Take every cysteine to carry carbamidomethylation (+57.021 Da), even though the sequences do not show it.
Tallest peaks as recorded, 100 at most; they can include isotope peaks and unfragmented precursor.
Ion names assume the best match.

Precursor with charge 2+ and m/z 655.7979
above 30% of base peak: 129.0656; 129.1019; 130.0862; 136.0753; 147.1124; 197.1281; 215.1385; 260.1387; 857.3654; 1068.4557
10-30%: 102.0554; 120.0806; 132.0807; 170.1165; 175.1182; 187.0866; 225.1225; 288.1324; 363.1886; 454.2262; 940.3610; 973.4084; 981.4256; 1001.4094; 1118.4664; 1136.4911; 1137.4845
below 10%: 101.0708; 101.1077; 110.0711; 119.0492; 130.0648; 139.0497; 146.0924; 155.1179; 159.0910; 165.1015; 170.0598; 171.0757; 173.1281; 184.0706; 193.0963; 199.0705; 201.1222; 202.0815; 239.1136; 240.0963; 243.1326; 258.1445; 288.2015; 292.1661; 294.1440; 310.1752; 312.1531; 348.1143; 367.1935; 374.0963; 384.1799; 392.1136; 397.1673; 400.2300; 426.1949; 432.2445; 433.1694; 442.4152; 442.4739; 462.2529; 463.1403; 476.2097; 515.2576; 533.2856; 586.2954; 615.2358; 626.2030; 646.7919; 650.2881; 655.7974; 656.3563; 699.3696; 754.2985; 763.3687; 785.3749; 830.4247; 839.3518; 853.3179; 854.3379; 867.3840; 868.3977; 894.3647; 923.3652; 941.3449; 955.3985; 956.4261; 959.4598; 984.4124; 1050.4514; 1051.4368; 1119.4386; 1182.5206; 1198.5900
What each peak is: 147.1124 y1 | 310.1752 y2 | 367.1935 y3 | 454.2262 y4 | 754.2985 y6 | 867.3840 y7 | 981.4256 y8 | 1068.4557 y9 | 243.1326 b2 | 857.3654 b7 | 1001.4094 b9 | 129.1019 y1-H2O | 130.0862 y1-NH3 | 292.1661 y2-H2O | 1050.4514 y9-H2O | 1051.4368 y9-NH3 | 225.1225 b2-H2O | 312.1531 b3-H2O | 426.1949 b4-H2O | 839.3518 b7-H2O | 102.0554 a1 | 215.1385 a2 | 646.7919 parent-H2O^2+ | 655.7974 parent^2+ | 173.1281 internal-IS-CO | 184.0706 internal-SN-H2O | 201.1222 internal-IS | 202.0815 internal-SN | 101.1077 immonium K | 136.0753 immonium Y
Plausible peptides:
#1 EISNLYDSGYK with a sodium ion in place of a proton (+21.982 Da); the site is not settled 90%
Precursor neutral mass: 1309.581 Da

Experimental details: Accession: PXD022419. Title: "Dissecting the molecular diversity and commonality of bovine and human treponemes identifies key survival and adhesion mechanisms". Digested with trypsin. MS used: Q Exactive.